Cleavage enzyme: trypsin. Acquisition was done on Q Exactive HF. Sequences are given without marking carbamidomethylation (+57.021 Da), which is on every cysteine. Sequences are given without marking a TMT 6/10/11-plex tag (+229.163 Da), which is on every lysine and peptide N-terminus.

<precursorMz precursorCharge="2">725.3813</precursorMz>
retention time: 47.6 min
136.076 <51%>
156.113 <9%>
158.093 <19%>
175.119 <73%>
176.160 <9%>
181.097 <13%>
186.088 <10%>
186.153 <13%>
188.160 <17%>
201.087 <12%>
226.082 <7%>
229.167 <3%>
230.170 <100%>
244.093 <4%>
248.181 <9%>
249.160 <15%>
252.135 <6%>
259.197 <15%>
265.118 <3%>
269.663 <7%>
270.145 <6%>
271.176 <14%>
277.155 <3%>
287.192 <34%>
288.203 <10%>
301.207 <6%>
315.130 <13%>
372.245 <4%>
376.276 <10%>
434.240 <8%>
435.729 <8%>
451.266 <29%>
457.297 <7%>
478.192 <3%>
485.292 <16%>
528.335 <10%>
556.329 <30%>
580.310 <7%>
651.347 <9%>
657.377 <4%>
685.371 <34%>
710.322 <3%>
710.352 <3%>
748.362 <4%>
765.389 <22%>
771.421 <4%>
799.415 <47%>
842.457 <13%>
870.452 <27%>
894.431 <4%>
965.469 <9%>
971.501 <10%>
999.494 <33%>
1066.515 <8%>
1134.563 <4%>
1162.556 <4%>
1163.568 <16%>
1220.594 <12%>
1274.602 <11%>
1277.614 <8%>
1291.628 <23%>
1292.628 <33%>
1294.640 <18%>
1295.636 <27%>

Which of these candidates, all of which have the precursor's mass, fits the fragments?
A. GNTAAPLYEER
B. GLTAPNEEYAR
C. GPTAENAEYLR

Answer C: GPTAENAEYLR. Matched b and y ions per candidate: 3 for A, 3 for B and 18 for C.

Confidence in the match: 0.99
Peaks accounted for: tag ion = 230.170, y1 = 175.119, immonium Y = 136.076, b6 = 799.415, b5 = 685.371, b1 = 287.192, b8 = 999.494, b4 = 556.329, y3 = 451.266, b7 = 870.452, y6 = 765.389, y1-17 = 158.093, y10 = 1163.568, b3 = 485.292, int. YL-28 = 249.160, a1 = 259.197, y2-17 = 271.176, a7 = 842.457, int. AEN = 315.130, int. AE = 201.087, a8 = 971.501, y2 = 288.203, int. NA = 186.088, a4 = 528.335, y8 = 965.469, y5 = 651.347, y3-17 = 434.240, y9 = 1066.515, int. EN-18 = 226.082, a3 = 457.297, y4 = 580.310, int. PTA-18 = 252.135, int. PTA = 270.145, a6 = 771.421, int. EN = 244.093, y6-17 = 748.362, y7 = 894.431, b9 = 1162.556, a9 = 1134.563, a5 = 657.377, int. NAEY = 478.192, int. YL = 277.155